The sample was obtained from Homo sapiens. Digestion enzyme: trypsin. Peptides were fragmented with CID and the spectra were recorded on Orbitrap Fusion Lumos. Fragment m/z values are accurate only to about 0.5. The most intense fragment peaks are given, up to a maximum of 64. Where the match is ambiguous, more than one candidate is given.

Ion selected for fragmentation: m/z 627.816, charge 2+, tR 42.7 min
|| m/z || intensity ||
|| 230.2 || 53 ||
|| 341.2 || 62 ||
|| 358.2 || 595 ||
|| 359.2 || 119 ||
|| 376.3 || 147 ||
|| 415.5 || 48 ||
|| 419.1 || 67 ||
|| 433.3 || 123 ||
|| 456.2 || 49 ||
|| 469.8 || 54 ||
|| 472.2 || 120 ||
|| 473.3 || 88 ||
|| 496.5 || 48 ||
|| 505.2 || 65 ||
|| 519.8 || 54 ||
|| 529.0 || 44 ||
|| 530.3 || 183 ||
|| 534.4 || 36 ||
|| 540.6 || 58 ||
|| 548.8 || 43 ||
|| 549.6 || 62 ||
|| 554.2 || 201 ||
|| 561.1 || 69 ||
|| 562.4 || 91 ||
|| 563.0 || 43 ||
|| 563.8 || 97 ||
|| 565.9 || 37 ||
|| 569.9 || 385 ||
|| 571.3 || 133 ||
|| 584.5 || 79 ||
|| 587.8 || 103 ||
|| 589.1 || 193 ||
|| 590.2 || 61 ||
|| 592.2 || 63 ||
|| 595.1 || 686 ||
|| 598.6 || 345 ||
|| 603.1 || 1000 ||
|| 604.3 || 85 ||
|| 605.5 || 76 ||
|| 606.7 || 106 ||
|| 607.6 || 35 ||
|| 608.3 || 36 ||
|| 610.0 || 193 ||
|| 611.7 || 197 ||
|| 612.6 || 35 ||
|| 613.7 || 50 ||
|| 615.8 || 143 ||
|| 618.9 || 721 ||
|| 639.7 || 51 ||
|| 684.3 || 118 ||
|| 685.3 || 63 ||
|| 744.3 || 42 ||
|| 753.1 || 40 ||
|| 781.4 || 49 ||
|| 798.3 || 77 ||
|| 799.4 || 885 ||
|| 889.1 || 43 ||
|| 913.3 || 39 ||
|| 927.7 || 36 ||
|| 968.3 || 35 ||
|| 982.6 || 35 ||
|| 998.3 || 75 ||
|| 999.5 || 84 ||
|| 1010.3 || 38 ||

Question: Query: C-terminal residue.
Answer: The residue is arginine (R).

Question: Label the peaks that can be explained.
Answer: 358.2: y3-H3PO4 | 456.2: y3 | 472.2: b2 | 554.2: y4-NH3 or b3-NH3 | 571.3: b3 or y4 | 618.9: precursor-H2O++ | 684.3: b4 or y5 | 781.4: b5-H2O | 798.3: y7-H3PO4 | 799.4: b5 | 982.6: b7-H3PO4

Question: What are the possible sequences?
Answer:
* [TMT6plex]-ELVLDNS[Phospho]R - 99%

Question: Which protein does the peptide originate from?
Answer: Acidic leucine-rich nuclear phosphoprotein 32 family member A (ANP32A, P39687), residues 21 to 28.

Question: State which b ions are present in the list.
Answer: b2 and b5.

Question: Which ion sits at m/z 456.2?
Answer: Peak at m/z 456.2, assigned y3: the last 3 residues (NSR), charge 1+.

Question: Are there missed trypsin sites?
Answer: None.